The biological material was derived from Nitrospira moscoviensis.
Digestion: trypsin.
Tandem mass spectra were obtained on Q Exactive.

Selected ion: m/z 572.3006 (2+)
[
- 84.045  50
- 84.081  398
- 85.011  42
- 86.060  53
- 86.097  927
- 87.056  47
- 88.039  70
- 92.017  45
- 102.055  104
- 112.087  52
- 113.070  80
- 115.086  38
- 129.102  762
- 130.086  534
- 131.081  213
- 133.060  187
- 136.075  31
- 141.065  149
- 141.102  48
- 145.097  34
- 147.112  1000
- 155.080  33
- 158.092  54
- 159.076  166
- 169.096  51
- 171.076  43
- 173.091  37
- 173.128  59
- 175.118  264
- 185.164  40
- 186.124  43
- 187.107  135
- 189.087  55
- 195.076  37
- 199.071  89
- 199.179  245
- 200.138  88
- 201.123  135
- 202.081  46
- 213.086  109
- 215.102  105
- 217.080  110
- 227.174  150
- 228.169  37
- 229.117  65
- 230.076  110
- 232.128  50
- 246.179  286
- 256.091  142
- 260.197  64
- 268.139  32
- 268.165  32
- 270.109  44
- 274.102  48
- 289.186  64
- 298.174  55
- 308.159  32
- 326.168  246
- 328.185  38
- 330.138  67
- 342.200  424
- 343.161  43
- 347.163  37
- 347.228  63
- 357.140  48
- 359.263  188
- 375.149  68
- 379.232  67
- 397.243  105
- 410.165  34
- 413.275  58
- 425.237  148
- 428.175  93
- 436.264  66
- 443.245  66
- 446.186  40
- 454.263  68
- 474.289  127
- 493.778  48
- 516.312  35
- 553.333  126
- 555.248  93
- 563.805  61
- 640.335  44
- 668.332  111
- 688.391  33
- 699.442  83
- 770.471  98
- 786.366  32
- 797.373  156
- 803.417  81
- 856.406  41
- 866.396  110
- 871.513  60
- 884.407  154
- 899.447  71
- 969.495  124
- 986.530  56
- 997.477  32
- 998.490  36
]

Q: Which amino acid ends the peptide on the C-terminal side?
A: Lysine, written K.

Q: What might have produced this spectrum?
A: [-17.0265]-QRESAIESIK
Assignment confidence: secure, 99%

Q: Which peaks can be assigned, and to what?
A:
m/z 147.112: y1
m/z 260.197: y2
m/z 347.228: y3
m/z 268.139: b2
m/z 555.248: b5
m/z 668.332: b6
m/z 797.373: b7
m/z 884.407: b8
m/z 129.102: y1-H2O
m/z 130.086: y1-NH3
m/z 866.396: b8-H2O
m/z 84.045: a1
m/z 640.335: a6
m/z 856.406: a8
m/z 443.245: int. IESI
m/z 84.081: imm(K-NH3)
m/z 86.097: imm(L/I)
m/z 102.055: imm(E)
m/z 112.087: imm(R-NH3)
Looks chimeric with: NDLDTAAGVAAK (2+), giving b2 230.076, y3 289.186, b3 343.161, y6 516.312, y8 688.391, y9 803.417